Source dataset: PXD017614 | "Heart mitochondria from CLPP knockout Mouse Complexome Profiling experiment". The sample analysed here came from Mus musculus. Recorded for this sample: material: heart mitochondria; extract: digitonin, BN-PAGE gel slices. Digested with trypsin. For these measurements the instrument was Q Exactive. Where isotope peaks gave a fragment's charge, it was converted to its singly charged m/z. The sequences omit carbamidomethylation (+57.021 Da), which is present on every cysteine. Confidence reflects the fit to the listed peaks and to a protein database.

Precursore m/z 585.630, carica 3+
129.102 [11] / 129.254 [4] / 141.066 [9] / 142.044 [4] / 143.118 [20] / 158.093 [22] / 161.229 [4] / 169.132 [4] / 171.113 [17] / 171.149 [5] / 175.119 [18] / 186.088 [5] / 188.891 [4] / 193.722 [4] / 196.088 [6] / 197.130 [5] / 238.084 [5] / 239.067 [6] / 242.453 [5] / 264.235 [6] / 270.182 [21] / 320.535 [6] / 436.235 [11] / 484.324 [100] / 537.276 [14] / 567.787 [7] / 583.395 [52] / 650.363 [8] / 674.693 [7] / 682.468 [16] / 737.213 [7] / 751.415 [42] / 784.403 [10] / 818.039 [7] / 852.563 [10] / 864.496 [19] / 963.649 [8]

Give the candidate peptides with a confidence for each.
NASDM[Oxidation]IDKLTLTFNR
How sure: 99%
Next best: n/a

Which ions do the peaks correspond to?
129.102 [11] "unassigned" / 129.254 [4] "unassigned" / 141.066 [9] "unassigned" / 142.044 [4] "unassigned" / 143.118 [20] "unassigned" / 158.093 [22] "a2+" / 161.229 [4] "unassigned" / 169.132 [4] "unassigned" / 171.113 [17] "unassigned" / 171.149 [5] "unassigned" / 175.119 [18] "y1+" / 186.088 [5] "b2+" / 188.891 [4] "unassigned" / 193.722 [4] "unassigned" / 196.088 [6] "unassigned" / 197.130 [5] "unassigned" / 238.084 [5] "unassigned" / 239.067 [6] "unassigned" / 242.453 [5] "unassigned" / 264.235 [6] "unassigned" / 270.182 [21] "unassigned" / 320.535 [6] "unassigned" / 436.235 [11] "y3+" / 484.324 [100] "unassigned" / 537.276 [14] "y4+" / 567.787 [7] "unassigned" / 583.395 [52] "unassigned" / 650.363 [8] "y5+" / 674.693 [7] "unassigned" / 682.468 [16] "unassigned" / 737.213 [7] "unassigned" / 751.415 [42] "y6+" / 784.403 [10] "unassigned" / 818.039 [7] "unassigned" / 852.563 [10] "unassigned" / 864.496 [19] "y7+" / 963.649 [8] "unassigned"

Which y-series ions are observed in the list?
y1, y3, y4, y5, y6 and y7.

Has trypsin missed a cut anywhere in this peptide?
The count is 1, after K8.

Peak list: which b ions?
b2.